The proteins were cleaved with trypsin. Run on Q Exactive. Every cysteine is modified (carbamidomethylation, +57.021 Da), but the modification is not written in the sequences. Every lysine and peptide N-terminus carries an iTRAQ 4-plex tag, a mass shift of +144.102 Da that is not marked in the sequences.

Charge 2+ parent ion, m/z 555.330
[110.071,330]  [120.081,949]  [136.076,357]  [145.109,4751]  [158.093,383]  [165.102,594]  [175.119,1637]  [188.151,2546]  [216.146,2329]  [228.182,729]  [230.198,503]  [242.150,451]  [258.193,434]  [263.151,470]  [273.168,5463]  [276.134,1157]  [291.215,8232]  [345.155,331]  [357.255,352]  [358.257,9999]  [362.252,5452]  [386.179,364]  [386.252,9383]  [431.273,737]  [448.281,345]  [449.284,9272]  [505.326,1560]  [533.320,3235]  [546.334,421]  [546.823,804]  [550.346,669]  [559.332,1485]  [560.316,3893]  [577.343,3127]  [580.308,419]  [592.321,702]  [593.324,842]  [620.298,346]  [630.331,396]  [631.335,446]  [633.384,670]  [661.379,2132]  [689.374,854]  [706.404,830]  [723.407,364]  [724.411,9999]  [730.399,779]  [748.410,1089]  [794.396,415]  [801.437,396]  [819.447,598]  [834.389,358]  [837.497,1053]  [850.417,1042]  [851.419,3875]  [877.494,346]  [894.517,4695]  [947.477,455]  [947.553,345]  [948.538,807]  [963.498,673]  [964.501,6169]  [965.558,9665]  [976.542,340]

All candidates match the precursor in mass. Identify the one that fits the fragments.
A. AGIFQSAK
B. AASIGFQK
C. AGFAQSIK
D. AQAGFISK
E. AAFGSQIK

Select A (AGIFQSAK). In terms of matched b and y ions, the counts are 14 for A, 4 for B, 6 for C, 4 for D and 4 for E.

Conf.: 99%
Peak assignments: a3 (358.257), y5 (724.411), b3 (386.252), y3 (449.284), y1 (291.215), b2 (273.168), y2 (362.252), whole tag (145.109), y7 (894.517), y4-NH3 (560.316), b4 (533.320), y4 (577.343), a1 (188.151), b1 (216.146), b5 (661.379), a4 (505.326), y4-H2O (559.332), internal FQ (276.134), b6 (748.410), y6 (837.497), imm(F) (120.081), y5-H2O (706.404), precursor-NH3++ (546.823), b6-H2O (730.399), y3-H2O (431.273), a5 (633.384), b7 (819.447), b7-H2O (801.437), y7-NH3 (877.494)